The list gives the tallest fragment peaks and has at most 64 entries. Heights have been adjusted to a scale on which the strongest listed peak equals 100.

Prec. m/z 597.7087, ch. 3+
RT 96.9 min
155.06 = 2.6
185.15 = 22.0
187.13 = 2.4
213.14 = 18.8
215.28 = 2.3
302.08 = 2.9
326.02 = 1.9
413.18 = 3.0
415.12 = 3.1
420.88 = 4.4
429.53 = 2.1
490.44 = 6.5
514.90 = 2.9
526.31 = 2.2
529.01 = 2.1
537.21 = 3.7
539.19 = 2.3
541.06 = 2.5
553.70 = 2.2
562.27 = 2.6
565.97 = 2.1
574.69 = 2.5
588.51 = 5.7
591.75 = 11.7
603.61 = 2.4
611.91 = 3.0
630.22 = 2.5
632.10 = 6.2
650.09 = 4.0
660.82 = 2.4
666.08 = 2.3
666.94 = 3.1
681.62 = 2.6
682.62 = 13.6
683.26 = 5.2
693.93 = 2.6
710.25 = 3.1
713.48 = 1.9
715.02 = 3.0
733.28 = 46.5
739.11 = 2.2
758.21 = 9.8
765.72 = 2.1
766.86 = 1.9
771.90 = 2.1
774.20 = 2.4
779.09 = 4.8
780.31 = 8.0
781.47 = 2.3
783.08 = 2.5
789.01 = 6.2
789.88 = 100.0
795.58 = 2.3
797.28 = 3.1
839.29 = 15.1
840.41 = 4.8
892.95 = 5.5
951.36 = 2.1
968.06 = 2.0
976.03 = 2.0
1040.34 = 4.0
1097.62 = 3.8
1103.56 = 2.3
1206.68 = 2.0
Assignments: 420.88 is y(8)²⁺ | 1206.68 is y(11) +RPL | 682.62 is y(13)²⁺ +TG | 733.28 is y(14)²⁺ +T | 789.88 is y(15)²⁺ +I | 839.29 is y(16)²⁺ +V | 213.14 is b(2) +IV | 185.15 is a(2) | 591.75 is parent-H2O³⁺
Putative IDs: {"IVITTGRPLPGVVDILK": "firm"}
Modified residues: none; Share of listed intensity explained: 57%; Cleavages seen: 6 of 16

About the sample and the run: enzyme=trypsin. For these measurements the instrument was Orbitrap Fusion Lumos and fragmentation was done by HCD. MS2 resolution: low (0.5 m/z tolerance).